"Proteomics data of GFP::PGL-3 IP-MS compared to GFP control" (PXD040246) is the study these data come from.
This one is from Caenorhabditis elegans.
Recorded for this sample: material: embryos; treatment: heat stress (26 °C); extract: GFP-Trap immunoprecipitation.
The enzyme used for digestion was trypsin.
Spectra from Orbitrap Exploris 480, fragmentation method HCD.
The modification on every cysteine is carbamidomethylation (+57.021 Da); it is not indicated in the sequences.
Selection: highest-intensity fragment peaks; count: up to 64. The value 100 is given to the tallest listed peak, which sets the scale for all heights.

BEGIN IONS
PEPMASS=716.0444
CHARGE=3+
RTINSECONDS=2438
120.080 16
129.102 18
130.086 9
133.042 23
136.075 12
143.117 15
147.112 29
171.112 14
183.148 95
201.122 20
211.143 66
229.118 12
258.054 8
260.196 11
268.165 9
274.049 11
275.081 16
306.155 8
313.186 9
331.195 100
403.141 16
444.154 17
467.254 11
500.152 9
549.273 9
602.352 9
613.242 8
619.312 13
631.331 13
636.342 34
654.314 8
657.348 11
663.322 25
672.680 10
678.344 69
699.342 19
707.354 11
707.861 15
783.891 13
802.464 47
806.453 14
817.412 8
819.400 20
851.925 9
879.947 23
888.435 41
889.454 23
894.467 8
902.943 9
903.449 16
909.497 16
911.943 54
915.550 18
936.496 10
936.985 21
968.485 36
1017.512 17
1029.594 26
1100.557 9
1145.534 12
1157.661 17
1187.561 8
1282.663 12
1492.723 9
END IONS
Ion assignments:
147.112	y(1)
331.195	y(3)
636.342	y(6)
806.453	y(8)
1100.557	y(10)
619.312	y(11)++
783.891	y(14)++
819.400	y(15)++
911.943	y(17)++
968.485	y(18)++
678.344	y(19)+++
211.143	b(2)
909.497	b(9)
699.342	b(13)++
129.102	y(1)-H2O
130.086	y(1)-NH3
313.186	y(3)-H2O
879.947	y(17)-CH4SO++
902.943	y(17)-H2O++
183.148	a(2)
143.117	int(LG-CO)
171.112	int(LG)
201.122	int(ID-CO)
229.118	int(ID)
268.165	int(PLG)
306.155	int(PAH)
120.080	immonium F
903.449	y(17)-H2O++ isotope
Best candidate: LPLGQATIDHFM[Oxidation]GLPAHPSK, 0.99
Calculated monoisotopic mass: 2145.1041 Da
Mass error: +3.4 ppm
Share of listed intensity explained: 59%
Bond coverage: 12 of 19
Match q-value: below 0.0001
Taxon: Caenorhabditis elegans
Residues whose order the peaks leave open: G4-Q5, T7-D9, F11-M12, P15-H17, P18-S19